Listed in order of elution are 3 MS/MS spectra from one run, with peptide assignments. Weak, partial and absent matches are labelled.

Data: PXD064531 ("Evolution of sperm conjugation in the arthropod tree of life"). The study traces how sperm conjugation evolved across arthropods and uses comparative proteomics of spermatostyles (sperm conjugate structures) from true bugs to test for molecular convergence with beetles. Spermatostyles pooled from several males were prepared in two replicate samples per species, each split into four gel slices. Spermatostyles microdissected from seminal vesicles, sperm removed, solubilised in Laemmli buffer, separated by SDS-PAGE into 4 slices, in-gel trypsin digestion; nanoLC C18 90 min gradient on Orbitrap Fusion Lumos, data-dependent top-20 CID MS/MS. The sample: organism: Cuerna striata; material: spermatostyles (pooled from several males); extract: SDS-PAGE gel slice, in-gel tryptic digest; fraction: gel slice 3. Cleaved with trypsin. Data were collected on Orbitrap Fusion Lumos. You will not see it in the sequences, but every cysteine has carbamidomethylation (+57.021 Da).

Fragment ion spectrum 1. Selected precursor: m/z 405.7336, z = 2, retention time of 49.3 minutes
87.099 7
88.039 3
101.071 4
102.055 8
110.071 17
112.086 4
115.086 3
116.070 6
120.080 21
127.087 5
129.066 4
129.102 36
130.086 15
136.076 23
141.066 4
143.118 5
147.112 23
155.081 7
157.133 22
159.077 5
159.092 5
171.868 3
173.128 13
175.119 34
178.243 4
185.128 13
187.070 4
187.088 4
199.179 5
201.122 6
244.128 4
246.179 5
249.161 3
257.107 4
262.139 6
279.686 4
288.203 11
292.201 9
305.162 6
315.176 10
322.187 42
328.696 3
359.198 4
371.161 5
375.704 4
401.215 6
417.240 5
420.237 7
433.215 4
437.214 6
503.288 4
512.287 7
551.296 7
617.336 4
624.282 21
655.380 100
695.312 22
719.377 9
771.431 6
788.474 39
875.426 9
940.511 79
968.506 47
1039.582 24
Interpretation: none found

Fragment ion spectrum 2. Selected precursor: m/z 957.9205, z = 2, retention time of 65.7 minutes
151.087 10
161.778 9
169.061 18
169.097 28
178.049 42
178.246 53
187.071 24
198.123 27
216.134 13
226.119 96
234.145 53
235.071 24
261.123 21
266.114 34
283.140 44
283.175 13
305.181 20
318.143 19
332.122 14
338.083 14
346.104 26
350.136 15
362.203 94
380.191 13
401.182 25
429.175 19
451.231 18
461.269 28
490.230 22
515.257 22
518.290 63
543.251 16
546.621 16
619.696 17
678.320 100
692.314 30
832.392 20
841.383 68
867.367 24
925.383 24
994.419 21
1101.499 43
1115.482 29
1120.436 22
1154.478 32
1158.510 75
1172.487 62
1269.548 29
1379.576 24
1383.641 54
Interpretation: none found

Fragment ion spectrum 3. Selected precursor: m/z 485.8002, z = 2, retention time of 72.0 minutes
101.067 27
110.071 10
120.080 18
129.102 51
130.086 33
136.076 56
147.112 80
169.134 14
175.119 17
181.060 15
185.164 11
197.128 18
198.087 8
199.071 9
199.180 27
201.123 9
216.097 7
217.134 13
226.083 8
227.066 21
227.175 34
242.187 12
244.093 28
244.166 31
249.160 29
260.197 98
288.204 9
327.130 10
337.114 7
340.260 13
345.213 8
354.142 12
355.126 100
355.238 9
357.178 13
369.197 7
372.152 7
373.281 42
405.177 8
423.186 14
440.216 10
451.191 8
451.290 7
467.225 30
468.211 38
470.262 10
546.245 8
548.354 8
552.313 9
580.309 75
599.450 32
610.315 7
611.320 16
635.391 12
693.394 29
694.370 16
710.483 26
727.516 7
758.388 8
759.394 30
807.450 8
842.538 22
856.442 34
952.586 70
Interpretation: QDQLLILK
Match probability: 0.95
From protein: DUF4200 domain-containing protein (g.14110, A0A1B6FHF4)
Order taken from the database: none
Assignments:
- 147.112: y1
- 260.197: y2
- 373.281: y3
- 599.450: y5
- 842.538: y7
- 244.093: b2
- 372.152: b3
- 129.102: y1-H2O
- 130.086: y1-NH3
- 242.187: y2-H2O
- 710.483: y6-NH3
- 226.083: b2-H2O
- 227.066: b2-NH3
- 354.142: b3-H2O
- 355.126: b3-NH3
- 467.225: b4-H2O
- 468.211: b4-NH3
- 580.309: b5-H2O
- 693.394: b6-H2O
- 216.097: a2
- 199.180: int LL-CO
- 227.175: int LL
- 340.260: int LLI
- 357.178: int DQL
- 470.262: int DQLL